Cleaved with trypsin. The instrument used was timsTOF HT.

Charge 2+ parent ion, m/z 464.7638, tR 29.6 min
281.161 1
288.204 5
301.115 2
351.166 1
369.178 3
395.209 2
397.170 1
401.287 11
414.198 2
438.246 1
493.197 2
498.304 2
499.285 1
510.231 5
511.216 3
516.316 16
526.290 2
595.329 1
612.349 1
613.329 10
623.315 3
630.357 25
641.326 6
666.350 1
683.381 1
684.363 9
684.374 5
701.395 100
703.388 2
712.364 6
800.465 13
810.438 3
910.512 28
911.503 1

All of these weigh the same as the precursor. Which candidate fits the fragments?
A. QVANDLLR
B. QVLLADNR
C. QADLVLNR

Best fit: A
b and y ions matched in the spectrum: 7 for A, 2 for B and 1 for C.

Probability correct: 99%
Peaks accounted for: [(281.16, "b3-H2O"), (288.20, "y2"), (301.12, "internal AND"), (395.21, "b4-H2O"), (401.29, "y3"), (414.20, "internal ANDL"), (498.30, "y4-H2O"), (499.29, "y4-NH3"), (510.23, "b5-H2O"), (511.22, "b5-NH3"), (516.32, "y4"), (612.35, "y5-H2O"), (613.33, "y5-NH3"), (623.32, "b6-H2O"), (630.36, "y5"), (641.33, "b6"), (683.38, "y6-H2O"), (684.36, "y6-NH3"), (701.40, "y6"), (800.47, "y7")]